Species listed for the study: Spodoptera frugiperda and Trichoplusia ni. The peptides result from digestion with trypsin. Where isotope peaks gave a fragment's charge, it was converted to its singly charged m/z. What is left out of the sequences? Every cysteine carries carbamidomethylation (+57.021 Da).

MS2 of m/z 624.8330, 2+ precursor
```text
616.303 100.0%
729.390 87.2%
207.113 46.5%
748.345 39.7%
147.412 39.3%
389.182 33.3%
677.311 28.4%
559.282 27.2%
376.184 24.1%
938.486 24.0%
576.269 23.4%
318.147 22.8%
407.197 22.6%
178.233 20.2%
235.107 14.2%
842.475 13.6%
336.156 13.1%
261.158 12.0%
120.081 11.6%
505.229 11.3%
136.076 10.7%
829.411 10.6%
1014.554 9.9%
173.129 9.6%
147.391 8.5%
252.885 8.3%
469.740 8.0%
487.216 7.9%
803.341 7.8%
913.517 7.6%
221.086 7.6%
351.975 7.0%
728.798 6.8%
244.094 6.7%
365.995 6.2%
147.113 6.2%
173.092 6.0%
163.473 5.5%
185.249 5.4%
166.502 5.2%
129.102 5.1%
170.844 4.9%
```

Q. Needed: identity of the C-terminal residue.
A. The residue is lysine (K).

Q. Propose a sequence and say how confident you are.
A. SFTAIIGPNGSGK
Confidence in the match: 0.99

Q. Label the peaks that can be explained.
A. 120.081 [immonium F] | 129.102 [y1-H2O] | 147.113 [y1] | 173.092 [TA internal] | 207.113 [a2] | 235.107 [b2] | 318.147 [b3-H2O] | 336.156 [b3] | 389.182 [b4-H2O] | 407.197 [b4] | 559.282 [y6] | 616.303 [y7] | 729.390 [y8] | 842.475 [y9] | 913.517 [y10] | 1014.554 [y11]

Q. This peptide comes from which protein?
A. Structural maintenance of chromosomes protein (SFRICE_007152, A0A2H1V4J8, Spodoptera frugiperda), residues 97 to 109; the same sequence is also encoded elsewhere (other genes: 2).

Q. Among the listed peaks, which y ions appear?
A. y1, y6, y7, y8, y9, y10 and y11.